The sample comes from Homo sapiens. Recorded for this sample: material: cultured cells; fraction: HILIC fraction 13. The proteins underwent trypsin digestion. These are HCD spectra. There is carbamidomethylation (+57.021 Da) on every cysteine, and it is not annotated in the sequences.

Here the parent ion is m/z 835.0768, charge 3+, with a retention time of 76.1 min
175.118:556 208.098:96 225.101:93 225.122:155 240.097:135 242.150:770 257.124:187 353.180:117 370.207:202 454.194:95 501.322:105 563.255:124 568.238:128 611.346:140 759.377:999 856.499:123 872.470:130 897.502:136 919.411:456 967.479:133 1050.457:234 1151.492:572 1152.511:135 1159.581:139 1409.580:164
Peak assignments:
* 759.377 = y6
* 242.150 = b2
* 1151.492 = y9
* 175.118 = y1
* 919.411 = y7
* 1050.457 = y8
* 370.207 = b3
* 257.124 = int(QQ)
* 225.122 = b2-NH3
* 611.346 = b5
* 563.255 = y4
* 353.180 = b3-NH3
Suggested sequence: LQQQLQDIKEQTMCPVCLDR - 0.90
Molecular formula: C103H175N31O35S3; Theoretical neutral mass: 2502.2029 Da; Precursor mass error: +2.3 ppm; Cleavages seen: 9 of 19; Organism: Homo sapiens; Residues the ladder does not order: L1-Q2, Q4-L5, Q6-Q11, P15-V16, C17-D19